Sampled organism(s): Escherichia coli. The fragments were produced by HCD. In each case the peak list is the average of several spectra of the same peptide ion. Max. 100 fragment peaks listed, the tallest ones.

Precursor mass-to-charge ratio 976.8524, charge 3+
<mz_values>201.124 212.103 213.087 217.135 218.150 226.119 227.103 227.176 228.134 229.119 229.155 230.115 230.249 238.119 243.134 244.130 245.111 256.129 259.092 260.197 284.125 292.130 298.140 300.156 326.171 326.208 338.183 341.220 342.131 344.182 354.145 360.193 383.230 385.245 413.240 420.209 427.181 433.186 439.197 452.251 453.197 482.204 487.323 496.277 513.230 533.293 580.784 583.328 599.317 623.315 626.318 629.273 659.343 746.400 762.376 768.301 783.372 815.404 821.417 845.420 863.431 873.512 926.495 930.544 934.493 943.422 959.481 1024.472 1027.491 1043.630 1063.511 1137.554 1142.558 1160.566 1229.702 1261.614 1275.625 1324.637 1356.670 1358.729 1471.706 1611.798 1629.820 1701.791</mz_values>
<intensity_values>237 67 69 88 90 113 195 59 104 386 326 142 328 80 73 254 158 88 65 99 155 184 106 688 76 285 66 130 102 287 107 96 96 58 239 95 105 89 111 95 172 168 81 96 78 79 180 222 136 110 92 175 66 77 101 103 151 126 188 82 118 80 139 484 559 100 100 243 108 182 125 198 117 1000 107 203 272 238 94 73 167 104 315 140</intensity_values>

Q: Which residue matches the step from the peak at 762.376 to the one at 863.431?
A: Measured gap 101.055 versus residue mass 101.048: a match to threonine (T).

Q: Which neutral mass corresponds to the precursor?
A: Computed: 2927.535 Da. Method: (m/z − 1.00728) × 3.

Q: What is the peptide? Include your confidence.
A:
1) DIAIWYTLPILPTGLTPEGMNVLSDAK | 0.99

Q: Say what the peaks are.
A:
* 218.15 = y2
* 420.21 = y4
* 533.29 = y5
* 746.40 = y7
* 1063.51 = y10
* 1160.57 = y11
* 580.78 = y11^2
* 1261.61 = y12
* 1629.82 = y16
* 815.40 = y16^2
* 229.12 = b2
* 300.16 = b3
* 413.24 = b4
* 599.32 = b5
* 762.38 = b6
* 863.43 = b7
* 1142.56 = y11-18
* 1356.67 = y13-18
* 1611.80 = y16-18
* 845.42 = b7-18
* 201.12 = a2
* 385.25 = a4
* 238.12 = PTG-18 internal
* 256.13 = PTG internal
* 284.13 = PEG internal

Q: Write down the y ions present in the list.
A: y2, y4, y5, y7, y10, y11, y12 and y16.

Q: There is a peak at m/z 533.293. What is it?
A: At m/z 533.293 the ion is y5, which denotes the last 5 residues (LSDAK), charge 1+.

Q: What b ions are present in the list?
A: b2, b3, b4, b5, b6 and b7.